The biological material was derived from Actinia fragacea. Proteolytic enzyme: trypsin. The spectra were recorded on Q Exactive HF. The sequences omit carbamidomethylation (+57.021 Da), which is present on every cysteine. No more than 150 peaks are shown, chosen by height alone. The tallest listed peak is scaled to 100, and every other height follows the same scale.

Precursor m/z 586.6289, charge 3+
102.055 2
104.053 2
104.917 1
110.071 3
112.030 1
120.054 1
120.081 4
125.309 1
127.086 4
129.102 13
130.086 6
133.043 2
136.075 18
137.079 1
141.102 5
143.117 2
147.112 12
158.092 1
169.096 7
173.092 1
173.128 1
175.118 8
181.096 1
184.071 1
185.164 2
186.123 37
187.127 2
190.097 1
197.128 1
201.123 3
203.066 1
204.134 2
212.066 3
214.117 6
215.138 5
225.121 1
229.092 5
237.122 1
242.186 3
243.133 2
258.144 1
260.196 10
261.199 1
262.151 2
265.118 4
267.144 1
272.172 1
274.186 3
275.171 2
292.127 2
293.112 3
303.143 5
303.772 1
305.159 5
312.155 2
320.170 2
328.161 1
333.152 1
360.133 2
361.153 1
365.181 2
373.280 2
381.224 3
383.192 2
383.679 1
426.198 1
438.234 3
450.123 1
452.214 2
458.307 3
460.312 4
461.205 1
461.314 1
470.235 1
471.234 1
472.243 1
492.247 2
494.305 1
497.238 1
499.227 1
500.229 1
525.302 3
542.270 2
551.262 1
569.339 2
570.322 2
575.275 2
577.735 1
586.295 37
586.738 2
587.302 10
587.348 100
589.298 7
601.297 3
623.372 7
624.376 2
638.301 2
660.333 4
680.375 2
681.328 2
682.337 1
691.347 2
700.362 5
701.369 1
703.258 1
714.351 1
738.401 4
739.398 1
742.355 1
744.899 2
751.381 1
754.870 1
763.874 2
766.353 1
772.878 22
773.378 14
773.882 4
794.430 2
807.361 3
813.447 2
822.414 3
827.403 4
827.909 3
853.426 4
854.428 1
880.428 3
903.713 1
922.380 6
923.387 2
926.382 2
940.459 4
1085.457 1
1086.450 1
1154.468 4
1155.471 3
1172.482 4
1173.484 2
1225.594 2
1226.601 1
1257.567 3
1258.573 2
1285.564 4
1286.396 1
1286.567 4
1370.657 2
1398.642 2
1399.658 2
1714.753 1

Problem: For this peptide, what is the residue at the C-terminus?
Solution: Lysine (K).

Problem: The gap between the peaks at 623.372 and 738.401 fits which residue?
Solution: Peak-to-peak difference 115.029; matches aspartate (D), residue mass 115.027.

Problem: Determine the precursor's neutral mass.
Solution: Computed: 1756.865 Da. Method: (m/z − 1.00728) × 3.

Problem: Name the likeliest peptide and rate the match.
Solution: NVYRPSTSDDYSILK [very high, 99%]

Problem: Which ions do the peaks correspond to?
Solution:
129.102 y1-H2O
130.086 y1-NH3
136.075 Y immonium
137.079 Y immonium isotope
147.112 y1
186.123 a2
187.127 a2 isotope
214.117 b2
242.186 y2-H2O
260.196 y2
261.199 y2 isotope
267.144 b4++
373.280 y3
460.312 y4
461.314 y4 isotope
623.372 y5
624.376 y5 isotope
691.347 y12++
738.401 y6
739.398 y6 isotope
763.874 y13-H2O++
772.878 y13++
773.378 y13++ isotope
773.882 y13++ 2nd isotope
822.414 y14++
853.426 y7
854.428 y7 isotope
940.459 y8
1225.594 y11
1226.601 y11 isotope

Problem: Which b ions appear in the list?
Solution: b2 and b4.